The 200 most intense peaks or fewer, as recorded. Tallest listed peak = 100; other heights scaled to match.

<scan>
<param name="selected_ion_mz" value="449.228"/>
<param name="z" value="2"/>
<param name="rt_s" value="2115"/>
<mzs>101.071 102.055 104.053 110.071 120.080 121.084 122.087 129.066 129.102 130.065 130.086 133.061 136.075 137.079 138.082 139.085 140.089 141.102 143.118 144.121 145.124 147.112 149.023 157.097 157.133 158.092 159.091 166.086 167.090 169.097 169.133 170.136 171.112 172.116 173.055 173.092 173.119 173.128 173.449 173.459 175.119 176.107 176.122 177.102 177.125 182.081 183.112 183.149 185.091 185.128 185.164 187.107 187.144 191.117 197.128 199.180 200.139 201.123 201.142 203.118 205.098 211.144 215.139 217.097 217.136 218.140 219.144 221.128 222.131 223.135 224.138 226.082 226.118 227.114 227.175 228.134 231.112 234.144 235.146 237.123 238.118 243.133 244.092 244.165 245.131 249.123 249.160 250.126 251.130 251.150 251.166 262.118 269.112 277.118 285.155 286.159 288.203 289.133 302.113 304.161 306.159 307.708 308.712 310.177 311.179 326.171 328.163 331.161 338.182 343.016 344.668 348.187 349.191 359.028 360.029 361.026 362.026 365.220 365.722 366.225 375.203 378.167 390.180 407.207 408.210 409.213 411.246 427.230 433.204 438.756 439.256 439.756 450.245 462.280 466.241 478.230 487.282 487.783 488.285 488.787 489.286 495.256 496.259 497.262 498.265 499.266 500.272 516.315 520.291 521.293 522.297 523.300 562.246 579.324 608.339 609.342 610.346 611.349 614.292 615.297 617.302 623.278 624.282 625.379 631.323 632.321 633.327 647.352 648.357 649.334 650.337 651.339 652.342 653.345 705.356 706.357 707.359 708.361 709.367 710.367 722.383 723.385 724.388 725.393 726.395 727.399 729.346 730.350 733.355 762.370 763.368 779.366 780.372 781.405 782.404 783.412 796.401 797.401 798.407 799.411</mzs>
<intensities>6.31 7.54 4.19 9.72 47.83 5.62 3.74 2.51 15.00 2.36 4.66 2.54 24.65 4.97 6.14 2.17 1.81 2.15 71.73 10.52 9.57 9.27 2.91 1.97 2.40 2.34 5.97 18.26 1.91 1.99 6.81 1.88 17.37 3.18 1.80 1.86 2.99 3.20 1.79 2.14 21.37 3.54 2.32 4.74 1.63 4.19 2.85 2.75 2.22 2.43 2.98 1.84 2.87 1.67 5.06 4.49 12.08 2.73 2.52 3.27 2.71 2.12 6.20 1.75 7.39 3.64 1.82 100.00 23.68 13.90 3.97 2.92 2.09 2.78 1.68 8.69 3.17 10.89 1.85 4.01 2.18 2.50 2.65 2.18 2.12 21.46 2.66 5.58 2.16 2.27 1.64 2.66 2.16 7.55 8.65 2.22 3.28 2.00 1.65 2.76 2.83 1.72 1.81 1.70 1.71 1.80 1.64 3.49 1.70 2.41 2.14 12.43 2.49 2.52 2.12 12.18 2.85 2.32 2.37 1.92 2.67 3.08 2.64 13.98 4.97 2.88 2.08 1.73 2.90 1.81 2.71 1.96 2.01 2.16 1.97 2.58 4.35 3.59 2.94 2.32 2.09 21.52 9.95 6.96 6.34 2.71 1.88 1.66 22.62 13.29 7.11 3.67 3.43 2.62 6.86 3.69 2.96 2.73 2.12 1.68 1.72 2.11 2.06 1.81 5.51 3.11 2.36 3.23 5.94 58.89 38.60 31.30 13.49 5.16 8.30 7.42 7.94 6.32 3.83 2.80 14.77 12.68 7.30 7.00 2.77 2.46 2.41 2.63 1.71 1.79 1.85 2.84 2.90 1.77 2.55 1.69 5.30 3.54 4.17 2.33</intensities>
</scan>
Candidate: TFEITMR 99%
Mods: none
Molecular formula: C39H64N10O12S
Explained intensity: 39%
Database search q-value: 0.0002
Precursor neutral mass: 896.441 Da
Order taken from the database: none
Peak labels: y1 175.119, y2 306.159, y3 407.207, y4 520.291, y5 649.334, y6 796.401, b2 249.123, b3 378.167, y1-NH3 158.092, y2-NH3 289.133, y3-NH3 390.180, y5-H2O 631.323, b2-H2O 231.112, a2 221.128, Imm-E 102.055, Imm-M 104.053, Imm-F 120.080, Imm-F isotope 121.084, y1 isotope 176.122, a2 isotope 222.131, b2 isotope 250.126, b2 2nd isotope 251.130, y3 isotope 408.210, y3 2nd isotope 409.213, y4 isotope 521.293, y4 2nd isotope 522.297, y4 3rd isotope 523.300, y5-H2O isotope 632.321, y5-H2O 2nd isotope 633.327, y5 isotope 650.337, y5 2nd isotope 651.339, y5 3rd isotope 652.342, y6 isotope 797.401

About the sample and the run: The proteins were cleaved with trypsin. Acquisition: HCD on Orbitrap Fusion.